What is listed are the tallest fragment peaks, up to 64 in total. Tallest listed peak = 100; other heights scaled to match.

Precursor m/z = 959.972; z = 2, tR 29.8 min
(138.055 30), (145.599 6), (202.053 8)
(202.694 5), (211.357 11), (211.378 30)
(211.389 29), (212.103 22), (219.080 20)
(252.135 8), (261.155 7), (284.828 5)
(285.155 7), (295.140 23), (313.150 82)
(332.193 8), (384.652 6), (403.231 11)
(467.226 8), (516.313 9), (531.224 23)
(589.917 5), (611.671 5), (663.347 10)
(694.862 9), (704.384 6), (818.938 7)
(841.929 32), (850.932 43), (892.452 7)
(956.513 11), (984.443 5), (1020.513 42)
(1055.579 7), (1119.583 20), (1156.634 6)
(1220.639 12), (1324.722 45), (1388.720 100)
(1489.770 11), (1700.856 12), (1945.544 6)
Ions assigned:
261.155  y2+ +NK
332.193  y3+ +A
403.231  y4+ +A
516.313  y5+ +I
892.452  y9+
1020.513  y11+ +GA
1119.583  y12+ +V
1220.639  y13+ +T
1388.720  y15+ +PA
694.862  y15++
1489.770  y16+ +T
1700.856  y18+ +PN
850.932  y18++
219.080  b2+ +AM(+15.99)
531.224  b5+ +PNT
956.513  y11-CH4SO+
1055.579  y12-CH4SO+
1156.634  y13-CH4SO+
1324.722  y15-CH4SO+
818.938  y18-CH4SO++
841.929  y18-H2O++
252.135  b3-CH4SO+
467.226  b5-CH4SO+
212.103  internal PN
285.155  internal VGAG
295.140  internal PNT-H2O
313.150  internal PNT
Matches: {"AM(+15.99)PNTPATVGAGM(+15.99)TAIAANK": "99%"}
PTMs: oxidation on M2 and oxidation on M13
Molecular formula: C79H135N23O28S2
Monoisotopic mass: 1917.9288 Da
Bond coverage: 11 of 19
Measured neutral mass: 1917.929 Da
Stretches of unproven order: A1-M2, P3-N4, P6-A7, G10-A11, G12-A15, N19-K20

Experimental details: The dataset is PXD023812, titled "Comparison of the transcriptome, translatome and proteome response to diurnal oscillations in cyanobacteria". The sample originates from Synechocystis sp. PCC 6803 substr. GT-I. Recorded for this sample: strain: PCC 6803 substrain GT-I; material: cells; medium: BG-11; setting: turbidostat photobioreactor, artificial day-night light regime, 7% CO2. Peptides were produced with trypsin as the protease. Instrument and fragmentation method: Q Exactive HF, HCD.